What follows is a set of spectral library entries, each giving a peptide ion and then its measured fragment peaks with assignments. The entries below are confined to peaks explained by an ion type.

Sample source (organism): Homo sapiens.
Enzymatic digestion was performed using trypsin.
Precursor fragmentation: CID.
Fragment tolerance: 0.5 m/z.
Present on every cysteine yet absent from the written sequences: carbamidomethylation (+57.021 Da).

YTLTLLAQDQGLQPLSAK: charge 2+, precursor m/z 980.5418
305.23	100	y3
497.34	75	y5-H2O
515.36	999	y5
516.39	270	y5 isotope
574.35	75	b5-H2O
625.40	87	y6-H2O
626.39	209	y6-NH3
627.32	81	y6-NH3 isotope
643.43	276	y6
644.42	104	y6 isotope
687.41	130	b6-H2O
705.47	101	b6
756.48	90	y7
758.45	124	b7-H2O
776.43	69	b7
813.51	356	y8
814.52	146	y8 isotope
886.53	90	b8-H2O
904.53	103	b8
924.61	67	y9-NH3
941.58	178	y9
942.69	122	y9 isotope
971.84	131	precursor-H2O²⁺
1019.58	107	b9
1020.57	78	b9 isotope
1056.60	336	y10
1057.64	210	y10 isotope
1129.62	70	b10-H2O
1147.63	133	b10
1148.64	101	b10 isotope
1166.70	82	y11-H2O
1184.63	321	y11
1185.63	227	y11 isotope
1255.69	438	y12
1256.66	340	y12 isotope
1299.72	118	b12-H2O
1317.74	252	b12
1318.74	208	b12 isotope
1368.74	206	y13
1369.78	181	y13 isotope
1427.80	174	b13-H2O
1428.78	211	b13-NH3
1445.77	629	b13
1446.77	698	b13 isotope
1655.91	150	b15
Conf.: high

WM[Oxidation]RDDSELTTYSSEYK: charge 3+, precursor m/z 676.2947
525.33	558	b8²⁺
566.93	301	b9-H2O²⁺
575.72	321	b9²⁺
613.32	398	y5
617.55	618	b10-H2O²⁺
626.47	362	b10²⁺
670.61	333	precursor-H2O³⁺
698.95	284	b11-H2O²⁺
776.48	999	y6
777.36	504	y6 isotope
877.38	513	y7
878.42	205	y7 isotope
978.50	398	y8
979.48	235	y8 isotope
Conf.: high

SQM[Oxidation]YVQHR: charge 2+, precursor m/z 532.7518
175.12	202	y1
216.15	424	b2
312.18	373	y2
363.09	260	b3
425.22	754	y6²⁺
440.22	854	y3
441.21	89	y3 isotope
524.04	999	precursor-H2O²⁺
539.43	367	y4
625.29	240	b5
626.16	92	b5 isotope
702.39	878	y5
703.49	181	y5 isotope
849.42	998	y6
850.50	238	y6 isotope
890.42	155	b7
Conf.: high

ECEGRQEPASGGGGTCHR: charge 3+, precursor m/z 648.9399
272.09	96	b2-H2O
315.80	85	y5²⁺
344.27	124	y6²⁺
372.83	279	y7²⁺
401.31	377	y8²⁺
444.73	438	y9²⁺
445.40	167	b7²⁺
471.23	75	y10-H2O²⁺
472.27	153	y3
476.06	103	b4
519.93	348	y11-H2O²⁺
528.79	963	y11²⁺
529.41	667	b9²⁺
563.96	188	b10-H2O²⁺
573.02	444	b10²⁺
601.50	144	b11²⁺
606.07	211	y17³⁺
614.27	115	b5-H2O
620.86	80	b12-H2O²⁺
630.15	306	b12²⁺ or y5
643.07	944	precursor-H2O³⁺
687.39	318	y6
688.38	77	y6 isotope
742.32	141	b6-H2O
744.36	502	y7
745.36	138	y7 isotope
760.37	88	b6
764.09	370	y15²⁺
801.39	866	y8
802.40	265	y8 isotope
828.62	557	y16²⁺
871.40	999	b7-H2O or y9-NH3
877.11	147	b17-H2O²⁺
886.13	181	b17²⁺
888.40	763	y9
889.40	874	b7
890.42	181	b7 isotope
959.48	133	y10
1039.49	267	b9-H2O or y11-NH3
1056.53	189	y11
1057.55	199	b9
1126.54	101	b10-H2O
Conf.: high